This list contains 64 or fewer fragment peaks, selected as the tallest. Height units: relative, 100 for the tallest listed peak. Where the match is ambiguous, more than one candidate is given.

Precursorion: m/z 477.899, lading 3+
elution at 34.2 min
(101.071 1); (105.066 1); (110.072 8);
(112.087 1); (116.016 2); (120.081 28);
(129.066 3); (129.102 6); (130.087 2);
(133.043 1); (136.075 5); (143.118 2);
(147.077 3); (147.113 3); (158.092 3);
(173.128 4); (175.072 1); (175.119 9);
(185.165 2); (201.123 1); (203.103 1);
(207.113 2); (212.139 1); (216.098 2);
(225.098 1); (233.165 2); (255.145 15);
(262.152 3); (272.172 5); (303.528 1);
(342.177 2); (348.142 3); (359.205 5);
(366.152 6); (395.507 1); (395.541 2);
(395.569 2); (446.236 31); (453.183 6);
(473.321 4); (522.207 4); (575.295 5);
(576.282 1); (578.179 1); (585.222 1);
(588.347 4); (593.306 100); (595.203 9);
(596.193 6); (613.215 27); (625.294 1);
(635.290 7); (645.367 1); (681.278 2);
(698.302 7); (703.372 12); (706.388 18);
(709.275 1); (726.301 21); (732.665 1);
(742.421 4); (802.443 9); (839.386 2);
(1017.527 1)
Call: NNHSC(cam)IIFSSPR (0.99)
Share of listed intensity explained: 78%
Backbone bonds with an ion: 9 of 11
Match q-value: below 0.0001
Stretches of unproven order: N1-H3
Annotated peaks:
(101.071 1) n/a; (105.066 1) n/a; (110.072 8) imm(H);
(112.087 1) imm(R-NH3); (116.016 2) n/a; (120.081 28) imm(F);
(129.066 3) n/a; (129.102 6) n/a; (130.087 2) n/a;
(133.043 1) imm(C(cam)); (136.075 5) n/a; (143.118 2) n/a;
(147.077 3) internal SS-CO; (147.113 3) n/a; (158.092 3) y1-NH3+;
(173.128 4) n/a; (175.072 1) internal SS; (175.119 9) y1+;
(185.165 2) n/a; (201.123 1) n/a; (203.103 1) n/a;
(207.113 2) n/a; (212.139 1) n/a; (216.098 2) n/a;
(225.098 1) internal HS; (233.165 2) n/a; (255.145 15) y2-NH3+;
(262.152 3) n/a; (272.172 5) y2+; (303.528 1) n/a;
(342.177 2) y3-NH3+; (348.142 3) b3-H2O+; (359.205 5) y3+;
(366.152 6) b3+; (395.507 1) n/a; (395.541 2) n/a;
(395.569 2) n/a; (446.236 31) y4+; (453.183 6) b4+;
(473.321 4) n/a; (522.207 4) n/a; (575.295 5) y5-H2O+;
(576.282 1) y5-NH3+; (578.179 1) n/a; (585.222 1) a5+;
(588.347 4) n/a; (593.306 100) y5+; (595.203 9) b5-H2O+;
(596.193 6) b5-NH3+; (613.215 27) b5+; (625.294 1) n/a;
(635.290 7) n/a; (645.367 1) n/a; (681.278 2) n/a;
(698.302 7) a6+; (703.372 12) n/a; (706.388 18) y6+;
(709.275 1) b6-NH3+; (726.301 21) b6+; (732.665 1) n/a;
(742.421 4) n/a; (802.443 9) y7-NH3+; (839.386 2) b7+;
(1017.527 1) n/a

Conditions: The sample derives from Schistosoma mansoni. Sample conditions: material: esophageal fragment; time: adult, 45 days after mouse infection. enzyme=trypsin.